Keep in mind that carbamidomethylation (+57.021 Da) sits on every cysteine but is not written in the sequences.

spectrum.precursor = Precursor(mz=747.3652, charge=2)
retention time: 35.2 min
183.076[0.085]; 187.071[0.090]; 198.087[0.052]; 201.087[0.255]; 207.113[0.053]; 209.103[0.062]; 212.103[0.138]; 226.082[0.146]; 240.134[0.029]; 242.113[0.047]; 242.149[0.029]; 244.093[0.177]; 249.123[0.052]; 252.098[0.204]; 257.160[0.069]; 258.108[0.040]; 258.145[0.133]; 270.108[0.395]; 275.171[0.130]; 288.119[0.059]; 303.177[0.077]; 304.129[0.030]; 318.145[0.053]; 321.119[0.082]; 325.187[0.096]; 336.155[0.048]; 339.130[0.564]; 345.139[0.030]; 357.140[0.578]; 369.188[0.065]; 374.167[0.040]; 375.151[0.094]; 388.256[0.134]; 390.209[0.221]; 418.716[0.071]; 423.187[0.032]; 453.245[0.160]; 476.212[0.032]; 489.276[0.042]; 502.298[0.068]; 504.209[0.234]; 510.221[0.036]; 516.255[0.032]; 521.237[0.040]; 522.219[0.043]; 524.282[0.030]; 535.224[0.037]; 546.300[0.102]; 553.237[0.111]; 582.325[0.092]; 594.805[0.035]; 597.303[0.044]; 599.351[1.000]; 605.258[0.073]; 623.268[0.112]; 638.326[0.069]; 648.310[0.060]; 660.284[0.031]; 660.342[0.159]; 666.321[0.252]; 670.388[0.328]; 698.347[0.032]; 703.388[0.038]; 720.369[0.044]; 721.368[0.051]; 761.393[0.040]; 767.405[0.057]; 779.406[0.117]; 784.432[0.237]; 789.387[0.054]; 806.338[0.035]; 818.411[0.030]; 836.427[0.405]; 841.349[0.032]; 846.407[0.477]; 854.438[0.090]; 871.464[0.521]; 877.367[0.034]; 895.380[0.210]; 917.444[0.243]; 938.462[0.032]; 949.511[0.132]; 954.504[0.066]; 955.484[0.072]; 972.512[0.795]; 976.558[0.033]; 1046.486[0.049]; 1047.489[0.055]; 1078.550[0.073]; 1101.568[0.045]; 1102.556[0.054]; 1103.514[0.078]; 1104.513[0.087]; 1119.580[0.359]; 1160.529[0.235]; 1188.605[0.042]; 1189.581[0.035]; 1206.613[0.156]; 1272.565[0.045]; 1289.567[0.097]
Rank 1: (+42.01)-ASSSFTSNAPNLQK
Probability: 0.99
Monoisotopic mass: 1492.7158 Da | Precursor error: +0.0 ppm | Bond coverage: 11 of 13 | Source protein: Glutamine synthetase (CTHT_0003770, G0RZQ2) | Protein positions: 2-15 | Order not fixed by the main ion series: A1-S2, Q13-K14
Matched peaks: [(183.076, "b2-H2O"), (201.087, "b2"), (212.103, "int. PN"), (242.149, "int. LQ"), (249.123, "int. FT"), (257.160, "y2-H2O"), (258.145, "y2-NH3"), (270.108, "b3-H2O"), (275.171, "y2"), (288.119, "b3"), (318.145, "int. SFT-H2O"), (325.187, "int. PNL"), (336.155, "int. SFT"), (357.140, "b4-H2O"), (374.167, "int. TSNA"), (375.151, "b4"), (388.256, "y3"), (423.187, "int. SSFT"), (453.245, "int. PNLQ"), (502.298, "y4"), (504.209, "b5-H2O"), (522.219, "b5"), (582.325, "y5-NH3"), (594.805, "y11-H2O++"), (599.351, "y5"), (605.258, "b6-H2O"), (623.268, "b6"), (638.326, "y12-H2O++"), (670.388, "y6"), (767.405, "y7-NH3"), (784.432, "y7"), (806.338, "b8-H2O"), (854.438, "y8-NH3"), (871.464, "y8"), (877.367, "b9-H2O"), (895.380, "b9"), (954.504, "y9-H2O"), (955.484, "y9-NH3"), (972.512, "y9"), (1101.568, "y10-H2O"), (1102.556, "y10-NH3"), (1119.580, "y10"), (1188.605, "y11-H2O"), (1189.581, "y11-NH3"), (1206.613, "y11")]

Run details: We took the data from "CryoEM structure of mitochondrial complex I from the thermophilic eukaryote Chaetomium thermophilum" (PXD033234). The biological material was derived from Thermochaetoides thermophila. Recorded for this sample: material: purified mitochondrial complex I. The enzyme used for digestion was trypsin. Acquisition details: instrument Orbitrap Fusion Lumos, fragmentation HCD.